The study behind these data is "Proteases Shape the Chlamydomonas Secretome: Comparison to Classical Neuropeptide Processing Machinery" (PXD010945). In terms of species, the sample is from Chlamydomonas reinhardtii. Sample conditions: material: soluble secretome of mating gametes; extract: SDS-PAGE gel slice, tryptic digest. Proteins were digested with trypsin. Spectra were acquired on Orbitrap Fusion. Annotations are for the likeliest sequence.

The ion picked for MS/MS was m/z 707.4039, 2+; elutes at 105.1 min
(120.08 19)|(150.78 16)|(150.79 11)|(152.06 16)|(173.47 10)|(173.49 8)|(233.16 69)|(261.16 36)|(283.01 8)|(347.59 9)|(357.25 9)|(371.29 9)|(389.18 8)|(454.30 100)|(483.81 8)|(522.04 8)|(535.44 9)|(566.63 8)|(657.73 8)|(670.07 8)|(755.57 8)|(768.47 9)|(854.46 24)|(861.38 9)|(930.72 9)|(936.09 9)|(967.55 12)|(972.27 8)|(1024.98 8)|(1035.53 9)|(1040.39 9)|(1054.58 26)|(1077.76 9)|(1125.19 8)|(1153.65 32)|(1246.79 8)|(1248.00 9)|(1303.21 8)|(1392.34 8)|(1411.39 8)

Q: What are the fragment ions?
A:
357.25  y3+
454.30  y4+
854.46  y8+
967.55  y9+
1054.58  y10+
1153.65  y11+
261.16  b2+
233.16  a2+
120.08  Imm-F

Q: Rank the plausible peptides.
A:
1. FIVSIDDAVPPLK (prob. 99%)

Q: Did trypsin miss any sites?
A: None present.

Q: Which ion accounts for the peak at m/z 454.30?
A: At m/z 454.30 the ion is y4+, which denotes the last 4 residues (PPLK), charge 1+.